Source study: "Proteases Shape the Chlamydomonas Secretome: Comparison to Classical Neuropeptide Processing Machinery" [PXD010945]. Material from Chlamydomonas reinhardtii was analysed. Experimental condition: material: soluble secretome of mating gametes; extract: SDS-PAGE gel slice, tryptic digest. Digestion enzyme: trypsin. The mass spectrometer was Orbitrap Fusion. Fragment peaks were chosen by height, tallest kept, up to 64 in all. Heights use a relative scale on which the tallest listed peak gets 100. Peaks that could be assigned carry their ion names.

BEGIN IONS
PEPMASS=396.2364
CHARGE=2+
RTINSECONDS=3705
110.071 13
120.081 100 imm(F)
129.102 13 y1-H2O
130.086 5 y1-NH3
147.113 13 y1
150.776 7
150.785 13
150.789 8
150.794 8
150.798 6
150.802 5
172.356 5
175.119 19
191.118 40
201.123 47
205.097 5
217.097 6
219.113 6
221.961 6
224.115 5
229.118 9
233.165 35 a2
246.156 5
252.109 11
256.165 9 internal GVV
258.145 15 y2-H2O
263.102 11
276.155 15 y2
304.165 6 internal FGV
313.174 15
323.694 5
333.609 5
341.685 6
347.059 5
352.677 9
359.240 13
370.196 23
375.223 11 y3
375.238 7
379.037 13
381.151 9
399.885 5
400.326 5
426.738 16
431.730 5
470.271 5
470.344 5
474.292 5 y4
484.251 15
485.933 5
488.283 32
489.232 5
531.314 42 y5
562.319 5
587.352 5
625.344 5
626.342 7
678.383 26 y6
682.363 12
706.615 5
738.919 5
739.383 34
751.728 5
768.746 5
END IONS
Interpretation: LFGVVEK (prob. 99%)
Mods: none | Precursor error: -0.8 ppm | Matched intensity: 36% | Cleavages seen: 6 of 6 | Protein's organism: Chlamydomonas reinhardtii